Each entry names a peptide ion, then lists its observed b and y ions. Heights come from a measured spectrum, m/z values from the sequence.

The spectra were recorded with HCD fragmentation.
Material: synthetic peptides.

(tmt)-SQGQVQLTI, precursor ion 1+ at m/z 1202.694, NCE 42
    233.150 | 3.0 "y(2)"
    317.202 | 49.0 "b(1)"
    445.261 | 39.0 "b(2)"
    474.292 | 11.0 "y(4)"
    502.282 | 51.0 "b(3)"
    630.341 | 100.0 "b(4)"
    701.419 | 24.0 "y(6)"
    729.409 | 22.0 "b(5)"
    857.468 | 15.0 "b(6)"

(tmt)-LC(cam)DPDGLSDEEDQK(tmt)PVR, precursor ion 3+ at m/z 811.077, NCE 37
    175.119 | 22.0 "y(1)"
    343.254 | 18.0 "b(1)"
    364.753 | 3.0 "y(4)++"
    371.240 | 17.0 "y(3)"
    428.782 | 49.0 "y(5)++"
    486.295 | 9.0 "y(6)++"
    503.285 | 12.0 "b(2)"
    550.817 | 7.0 "y(7)++"
    615.338 | 29.0 "y(8)++"
    618.312 | 100.0 "b(3)"
    672.852 | 4.0 "y(9)++"
    715.365 | 1.0 "b(4)"
    716.367 | 6.0 "y(10)++"
    728.498 | 3.0 "y(4)"
    772.910 | 2.0 "y(11)++"
    801.420 | 35.0 "y(12)++"
    830.392 | 25.0 "b(5)"
    856.557 | 13.0 "y(5)"
    858.934 | 3.0 "y(13)++"
    887.413 | 20.0 "b(6)"
    907.460 | 43.0 "y(14)++"
    964.974 | 2.0 "y(15)++"
    971.584 | 5.0 "y(6)"
    1000.497 | 6.0 "b(7)"
    1030.996 | 4.0 "b(14)++"
    1044.989 | 4.0 "y(16)++"
    1087.529 | 2.0 "b(8)"
    1100.626 | 4.0 "y(7)"
    1129.057 | 4.0 "b(16)++"
    1202.556 | 8.0 "b(9)"
    1229.669 | 5.0 "y(8)"
    1331.599 | 2.0 "b(10)"
    1344.696 | 3.0 "y(9)"
    1431.728 | 8.0 "y(10)"
    1544.812 | 1.0 "y(11)"
    1575.668 | 4.0 "b(12)"
    1601.833 | 3.0 "y(12)"
    1813.913 | 2.0 "y(14)"

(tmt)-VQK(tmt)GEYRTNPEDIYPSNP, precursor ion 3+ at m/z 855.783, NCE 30
    116.071 | 28.0 "y(1)"
    230.114 | 14.0 "y(2)"
    317.146 | 5.0 "y(3)"
    329.239 | 3.0 "b(1)"
    414.198 | 40.0 "y(4)"
    457.297 | 1.0 "b(2)"
    500.813 | 4.0 "b(5)++"
    577.262 | 6.0 "y(5)"
    660.395 | 1.0 "b(7)++"
    767.941 | 8.0 "b(9)++"
    880.988 | 7.0 "b(11)++"
    938.502 | 76.0 "b(12)++"
    995.044 | 51.0 "b(13)++"
    1000.619 | 2.0 "b(5)"
    1076.576 | 100.0 "b(14)++"
    1125.102 | 3.0 "b(15)++"
    1168.618 | 16.0 "b(16)++"
    1225.639 | 23.0 "b(17)++"

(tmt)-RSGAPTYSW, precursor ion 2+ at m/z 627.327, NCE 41
    205.097 | 100.0 "y(1)"
    292.129 | 69.0 "y(2)"
    301.185 | 21.0 "b(4)++"
    349.711 | 43.0 "b(5)++"
    400.235 | 50.0 "b(6)++"
    455.193 | 2.0 "y(3)"
    473.303 | 4.0 "b(2)"
    481.766 | 18.0 "b(7)++"
    525.282 | 11.0 "b(8)++"
    530.325 | 18.0 "b(3)"
    601.362 | 47.0 "b(4)"
    698.415 | 7.0 "b(5)"
    799.462 | 54.0 "b(6)"
    962.526 | 9.0 "b(7)"
    1049.558 | 3.0 "b(8)"

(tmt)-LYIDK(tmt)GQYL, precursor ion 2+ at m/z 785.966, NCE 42
    132.102 | 2.0 "y(1)"
    295.165 | 4.0 "y(2)"
    343.254 | 100.0 "b(1)"
    506.318 | 59.0 "b(2)"
    546.347 | 4.0 "b(5)++"
    574.858 | 7.0 "b(6)++"
    619.402 | 16.0 "b(3)"
    638.887 | 11.0 "b(7)++"
    720.419 | 1.0 "b(8)++"
    734.429 | 42.0 "b(4)"
    837.503 | 19.0 "y(5)"
    952.530 | 9.0 "y(6)"
    1065.614 | 5.0 "y(7)"
    1228.677 | 6.0 "y(8)"

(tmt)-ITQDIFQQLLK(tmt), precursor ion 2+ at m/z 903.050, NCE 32
    343.254 | 71.4 "b(1)"
    376.276 | 100.0 "y(1)"
    444.302 | 28.6 "b(2)"
    489.360 | 57.1 "y(2)"
    572.361 | 14.3 "b(3)"
    602.444 | 28.6 "y(3)"
    687.387 | 100.0 "b(4)"
    730.502 | 28.6 "y(4)"
    800.472 | 42.8 "b(5)"
    858.561 | 28.6 "y(5)"
    947.540 | 28.6 "b(6)"
    1005.629 | 42.8 "y(6)"
    1075.599 | 28.6 "b(7)"
    1118.714 | 42.8 "y(7)"
    1203.657 | 28.6 "b(8)"
    1233.740 | 14.3 "y(8)"
    1316.741 | 28.6 "b(9)"
    1429.825 | 14.3 "b(10)"
    1462.847 | 42.8 "y(10)"

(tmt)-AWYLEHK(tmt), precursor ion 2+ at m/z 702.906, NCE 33
    301.207 | 66.0 "b(1)"
    376.276 | 100.0 "y(1)"
    487.287 | 44.0 "b(2)"
    513.335 | 81.0 "y(2)"
    552.806 | 8.0 "y(6)++"
    642.377 | 35.0 "y(3)"
    650.350 | 50.0 "b(3)"
    755.461 | 35.0 "y(4)"
    763.434 | 32.0 "b(4)"
    892.477 | 57.0 "b(5)"
    918.525 | 31.0 "y(5)"
    1029.536 | 14.0 "b(6)"
    1104.604 | 28.0 "y(6)"

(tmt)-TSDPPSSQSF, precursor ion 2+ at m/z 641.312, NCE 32
    166.086 | 11.0 "y(1)"
    253.118 | 14.0 "y(2)"
    331.218 | 1.0 "b(1)"
    381.177 | 1.0 "y(3)"
    418.250 | 2.0 "b(2)"
    533.277 | 100.0 "b(3)"
    630.330 | 34.0 "b(4)"
    652.294 | 1.0 "y(6)"
    749.346 | 7.0 "y(7)"
    814.414 | 20.0 "b(6)"
    901.446 | 13.0 "b(7)"
    1029.505 | 12.0 "b(8)"
    1116.537 | 1.0 "b(9)"

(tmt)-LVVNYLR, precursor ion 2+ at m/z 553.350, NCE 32
    175.119 | 100.0 "y(1)"
    288.203 | 6.0 "y(2)"
    343.254 | 44.0 "b(1)"
    442.323 | 36.0 "b(2)"
    451.266 | 5.0 "y(3)"
    541.391 | 29.0 "b(3)"
    565.309 | 9.0 "y(4)"
    655.434 | 90.0 "b(4)"
    664.378 | 25.0 "y(5)"
    763.446 | 59.0 "y(6)"
    818.497 | 98.0 "b(5)"
    931.581 | 46.0 "b(6)"

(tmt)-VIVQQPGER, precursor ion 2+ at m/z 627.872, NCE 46
    175.119 | 69.0 "y(1)"
    304.162 | 4.0 "y(2)"
    329.239 | 97.0 "b(1)"
    361.183 | 3.0 "y(3)"
    442.323 | 100.0 "b(2)"
    458.236 | 48.0 "y(4)"
    541.391 | 65.0 "b(3)"
    586.294 | 7.0 "y(5)"
    669.450 | 31.0 "b(4)"
    714.353 | 8.0 "y(6)"
    797.508 | 6.0 "b(5)"
    813.421 | 13.0 "y(7)"
    926.505 | 17.0 "y(8)"

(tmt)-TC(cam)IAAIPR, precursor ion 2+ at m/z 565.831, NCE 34
    175.119 | 100.0 "y(1)"
    272.172 | 36.0 "y(2)"
    331.218 | 15.0 "b(1)"
    456.293 | 7.0 "y(4)"
    491.249 | 11.0 "b(2)"
    527.330 | 13.0 "y(5)"
    604.333 | 13.0 "b(3)"
    640.414 | 4.0 "y(6)"
    675.370 | 25.0 "b(4)"
    746.407 | 84.0 "b(5)"
    800.445 | 16.0 "y(7)"
    859.491 | 43.0 "b(6)"
    956.544 | 18.0 "b(7)"

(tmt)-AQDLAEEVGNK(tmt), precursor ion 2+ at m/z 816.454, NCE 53
    301.207 | 46.0 "b(1)"
    376.276 | 11.0 "y(1)"
    429.266 | 22.0 "b(2)"
    490.319 | 3.0 "y(2)"
    544.293 | 100.0 "b(3)"
    547.340 | 6.0 "y(3)"
    646.409 | 1.0 "y(4)"
    657.377 | 17.0 "b(4)"
    728.414 | 11.0 "b(5)"
    857.457 | 5.0 "b(6)"
    986.499 | 1.0 "b(7)"

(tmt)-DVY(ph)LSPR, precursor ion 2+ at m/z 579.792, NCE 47
    175.119 | 71.0 "y(1)"
    272.172 | 78.0 "y(2)"
    345.197 | 100.0 "b(1)"
    359.204 | 16.0 "y(3)"
    444.266 | 82.0 "b(2)"
    472.288 | 8.0 "y(4)"
    687.295 | 50.0 "b(3)"
    715.317 | 4.0 "y(5)"
    800.379 | 8.0 "b(4)"
    814.386 | 17.0 "y(6)"
    887.411 | 1.0 "b(5)"